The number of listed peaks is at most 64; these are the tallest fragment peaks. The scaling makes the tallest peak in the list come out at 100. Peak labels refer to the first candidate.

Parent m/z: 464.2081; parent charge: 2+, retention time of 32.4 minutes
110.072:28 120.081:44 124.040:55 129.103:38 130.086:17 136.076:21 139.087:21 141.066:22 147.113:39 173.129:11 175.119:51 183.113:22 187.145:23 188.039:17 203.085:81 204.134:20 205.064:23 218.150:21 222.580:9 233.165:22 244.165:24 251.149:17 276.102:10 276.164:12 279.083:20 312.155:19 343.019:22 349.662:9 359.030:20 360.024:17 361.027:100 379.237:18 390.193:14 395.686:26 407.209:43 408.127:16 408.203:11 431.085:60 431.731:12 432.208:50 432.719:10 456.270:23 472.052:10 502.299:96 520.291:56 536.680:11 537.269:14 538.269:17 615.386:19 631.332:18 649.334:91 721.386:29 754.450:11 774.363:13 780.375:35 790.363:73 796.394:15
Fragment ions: 649.334 -> y5, 520.291 -> y4, 175.119 -> y1, 432.208 -> prec-CH4SO(2+), 407.209 -> y3, 780.375 -> y6, 279.083 -> b2, 408.127 -> b3, 276.164 -> y2
Candidate sequences:
1. M[Oxidation]MEIMTR (strong, 95%)
Formula: C36H66N10O12S3; Error: -0.8 ppm; Share of listed intensity explained: 23%; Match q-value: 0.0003; Species: Homo sapiens; Neutral mass: 926.402 Da; Order not fixed by the main ion series: none

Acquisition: Species sampled: Homo sapiens. Experimental condition: material: skin. Cleaved with trypsin. Data were collected with HCD fragmentation on Orbitrap Exploris 480.